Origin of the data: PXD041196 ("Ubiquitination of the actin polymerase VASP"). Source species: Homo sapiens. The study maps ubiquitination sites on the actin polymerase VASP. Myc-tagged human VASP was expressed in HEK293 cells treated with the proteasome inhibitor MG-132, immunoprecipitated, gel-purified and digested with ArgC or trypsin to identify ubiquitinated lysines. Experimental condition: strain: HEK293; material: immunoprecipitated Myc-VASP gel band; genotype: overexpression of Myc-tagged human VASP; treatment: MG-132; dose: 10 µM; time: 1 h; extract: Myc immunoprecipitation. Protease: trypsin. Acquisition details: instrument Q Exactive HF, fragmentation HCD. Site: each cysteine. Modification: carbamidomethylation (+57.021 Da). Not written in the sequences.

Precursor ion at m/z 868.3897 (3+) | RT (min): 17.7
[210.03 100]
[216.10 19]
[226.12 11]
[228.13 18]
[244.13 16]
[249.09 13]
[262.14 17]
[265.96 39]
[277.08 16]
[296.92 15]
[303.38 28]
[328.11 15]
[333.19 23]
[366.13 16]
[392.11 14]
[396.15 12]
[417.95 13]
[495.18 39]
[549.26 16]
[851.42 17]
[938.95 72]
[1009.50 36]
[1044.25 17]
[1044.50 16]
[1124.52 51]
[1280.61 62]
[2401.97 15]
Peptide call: M(+15.99)EDTSFPSGGNAIGVN(+0.98)SASSKTDTGR [0.90]
Modified residues: oxidation on M1 and deamidation on N16; Molecular formula: C104H167N31O45S; Calculated monoisotopic mass: 2602.1453 Da; Bonds covered: 9 of 25; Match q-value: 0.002; From protein: Protein enabled homolog (ENAH, Q8N8S7); Taxon: Homo sapiens
What each peak is: 333.19 y3, 549.26 y5, 851.42 y8, 1009.50 y10, 1124.52 y11, 1280.61 y13, 938.95 y20++, 277.08 b2, 392.11 b3, 216.10 y4-NH3++, 328.11 b3-CH4SO, 249.09 a2